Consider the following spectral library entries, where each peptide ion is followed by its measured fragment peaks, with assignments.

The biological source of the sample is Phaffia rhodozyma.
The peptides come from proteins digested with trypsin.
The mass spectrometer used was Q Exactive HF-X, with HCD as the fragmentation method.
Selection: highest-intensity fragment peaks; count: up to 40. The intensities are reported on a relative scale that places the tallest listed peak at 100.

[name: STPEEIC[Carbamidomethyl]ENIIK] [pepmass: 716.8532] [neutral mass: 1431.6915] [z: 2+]
m/z	intensity [%]	ion
110.07	4
116.07	11
129.10	8	y1-H2O
130.09	10	y1-NH3
136.08	5
143.08	11
147.11	18	y1
157.10	3
161.09	16	a2
185.09	3
189.09	16	b2
199.11	28	internal-TP
227.10	45	internal-PE
260.20	16	y2
356.14	34	internal-PEE
373.28	4	y3
404.12	5	internal-C[Carbamidomethyl]EN
441.23	5
469.23	11	internal-PEEI
487.32	8	y4
517.21	7	internal-IC[Carbamidomethyl]EN
613.81	9	y10-H2O++
615.30	5
616.37	8	y5
622.81	100	y10++
630.29	4
707.84	4	precursor-H2O++
758.30	4	internal-PEEIC[Carbamidomethyl]E
776.40	31	y6
780.37	4
781.37	7
872.34	10
881.45	4
889.48	24	y7
985.43	12
1018.52	39	y8
1132.54	4
1147.57	23	y9
1229.59	6
1244.62	23	y10
Est. probability: 99%

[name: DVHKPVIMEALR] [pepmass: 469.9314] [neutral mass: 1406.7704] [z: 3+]
m/z	intensity [%]	ion
110.07	70	Imm-H
120.08	33
127.09	22
129.10	47
136.08	35
155.08	20
159.09	30
169.10	40
169.13	16
175.12	43	y1
185.16	58
187.11	58	a2
187.14	32
212.10	16
213.16	16
217.65	17
221.13	19
249.12	16
257.14	39
266.16	19
268.17	29
274.19	36
283.18	16
285.13	36
324.70	28
352.16	26	b3
359.24	35	y3
381.24	31
480.26	16	b4
488.28	74	y4
581.30	16
599.30	16
619.32	100	y5
652.42	24
653.42	74
696.41	32
724.38	16
732.41	25	y6
887.44	31
928.53	33	y8
Est. probability: 99%

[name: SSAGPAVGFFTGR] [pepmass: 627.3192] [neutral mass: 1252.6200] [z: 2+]
m/z	intensity [%]	ion
120.08	27	Imm-F
129.10	43
136.08	13
147.11	11
157.06	11	b2-H2O
169.10	11
175.12	16	y1
185.09	14
187.14	18
197.13	12
200.14	32
215.14	11
226.12	17	internal-AGP
228.10	16	b3-H2O
228.13	21	internal-AVG
249.12	12
261.04	11
265.01	13
276.17	13
277.12	18
314.15	10
325.04	47
327.20	10
340.07	10
440.16	10
457.13	44
476.26	16	y9++
537.31	60
567.07	18
684.35	100	y6
783.41	35	y7
791.41	19
792.41	51
793.41	53
814.38	10
854.45	18	y8
865.49	11
951.50	33	y9
1008.52	24	y10
1026.53	13
Est. probability: 99%

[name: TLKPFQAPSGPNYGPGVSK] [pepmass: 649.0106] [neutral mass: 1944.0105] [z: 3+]
m/z	intensity [%]	ion
120.08	50	Imm-F
129.10	100	y1-H2O
147.11	14	y1
157.10	16	internal-GV
185.09	18	internal-PS
187.14	76	a2
212.10	15	internal-PN
215.14	27	b2
217.13	16	internal-PF-CO
224.10	17
234.14	61	y2
245.13	13	internal-PF
358.21	20	b6++
373.19	45	internal-PFQ
393.73	12	b7++
414.27	9
444.22	44	internal-PFQA
451.22	8	y9-NH3++
459.74	37	y9++
487.29	46	y5
488.25	9	y10++
501.28	12	internal-KPFQ
504.24	39
527.30	9
544.31	73	y6
572.32	32
580.29	59	y12++
615.81	12	y13++
707.37	40	y7
715.41	20	b6
786.45	49	b7
821.41	20	y8
910.42	10
918.47	38	y9
975.49	33	y10
1007.48	22
1062.52	37	y11
1141.56	9	y12-H2O
1142.55	10	y12-NH3
1159.57	45	y12
Est. probability: 99%